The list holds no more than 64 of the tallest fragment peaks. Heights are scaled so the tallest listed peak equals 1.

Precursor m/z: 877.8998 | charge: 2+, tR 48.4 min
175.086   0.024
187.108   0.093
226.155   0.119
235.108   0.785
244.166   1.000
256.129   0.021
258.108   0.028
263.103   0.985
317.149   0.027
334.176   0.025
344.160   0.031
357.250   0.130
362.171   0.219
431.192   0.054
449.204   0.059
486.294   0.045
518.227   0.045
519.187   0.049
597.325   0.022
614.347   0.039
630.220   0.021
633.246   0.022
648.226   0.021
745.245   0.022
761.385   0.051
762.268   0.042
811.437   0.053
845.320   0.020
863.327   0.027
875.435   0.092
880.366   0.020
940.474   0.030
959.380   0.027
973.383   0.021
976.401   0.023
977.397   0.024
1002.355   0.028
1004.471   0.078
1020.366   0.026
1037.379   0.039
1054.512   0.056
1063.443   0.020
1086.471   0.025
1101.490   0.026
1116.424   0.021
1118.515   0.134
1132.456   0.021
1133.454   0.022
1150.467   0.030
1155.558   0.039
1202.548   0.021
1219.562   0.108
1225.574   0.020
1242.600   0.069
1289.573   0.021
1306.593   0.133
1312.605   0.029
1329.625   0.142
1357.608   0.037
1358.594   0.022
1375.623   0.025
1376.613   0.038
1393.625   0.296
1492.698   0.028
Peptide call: DFVSSTNENM[+15.9949]QEIPK
Confidence in the match: 99%
Mods: oxidation on M10
Mass error: +1.2 ppm
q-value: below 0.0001
Taxon: Entamoeba histolytica
Residues whose order the peaks leave open: D1-F2, P14-K15
Peaks accounted for:
175.086   0.024 (?)
187.108   0.093 (internal VS)
226.155   0.119 (y2-H2O)
235.108   0.785 (a2)
244.166   1.000 (y2)
256.129   0.021 (?)
258.108   0.028 (internal QE)
263.103   0.985 (b2)
317.149   0.027 (?)
334.176   0.025 (a3)
344.160   0.031 (b3-H2O)
357.250   0.130 (y3)
362.171   0.219 (b3)
431.192   0.054 (b4-H2O)
449.204   0.059 (b4)
486.294   0.045 (y4)
518.227   0.045 (b5-H2O)
519.187   0.049 (internal ENM[+15.9949]Q)
597.325   0.022 (y5-NH3)
614.347   0.039 (y5)
630.220   0.021 (?)
633.246   0.022 (?)
648.226   0.021 (?)
745.245   0.022 (?)
761.385   0.051 (y6)
762.268   0.042 (?)
811.437   0.053 (?)
845.320   0.020 (?)
863.327   0.027 (?)
875.435   0.092 (y7)
880.366   0.020 (b8)
940.474   0.030 (y8-CH4SO)
959.380   0.027 (?)
973.383   0.021 (?)
976.401   0.023 (b9-H2O)
977.397   0.024 (b9-H2O 13C)
1002.355   0.028 (?)
1004.471   0.078 (y8)
1020.366   0.026 (?)
1037.379   0.039 (?)
1054.512   0.056 (y9-CH4SO)
1063.443   0.020 (?)
1086.471   0.025 (?)
1101.490   0.026 (y9-NH3)
1116.424   0.021 (?)
1118.515   0.134 (y9)
1132.456   0.021 (?)
1133.454   0.022 (?)
1150.467   0.030 (?)
1155.558   0.039 (y10-CH4SO)
1202.548   0.021 (?)
1219.562   0.108 (y10)
1225.574   0.020 (?)
1242.600   0.069 (y11-CH4SO)
1289.573   0.021 (y11-NH3)
1306.593   0.133 (y11)
1312.605   0.029 (?)
1329.625   0.142 (y12-CH4SO)
1357.608   0.037 (?)
1358.594   0.022 (?)
1375.623   0.025 (y12-H2O)
1376.613   0.038 (?)
1393.625   0.296 (y12)
1492.698   0.028 (y13)

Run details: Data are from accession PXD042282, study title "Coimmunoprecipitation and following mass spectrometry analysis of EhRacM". organism=Entamoeba histolytica HM-1:IMSS. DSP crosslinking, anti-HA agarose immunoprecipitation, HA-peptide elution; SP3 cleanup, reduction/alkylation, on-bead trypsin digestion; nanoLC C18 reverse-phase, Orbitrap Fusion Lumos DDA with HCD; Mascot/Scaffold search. Recorded for this sample: strain: HM-1:IMSS; material: trophozoites; genotype: HA-EhRacM overexpression; treatment: DSP crosslinking; medium: BIS medium; extract: anti-HA co-immunoprecipitation eluate. For digestion, trypsin was used. Analysis was carried out on Orbitrap Fusion Lumos.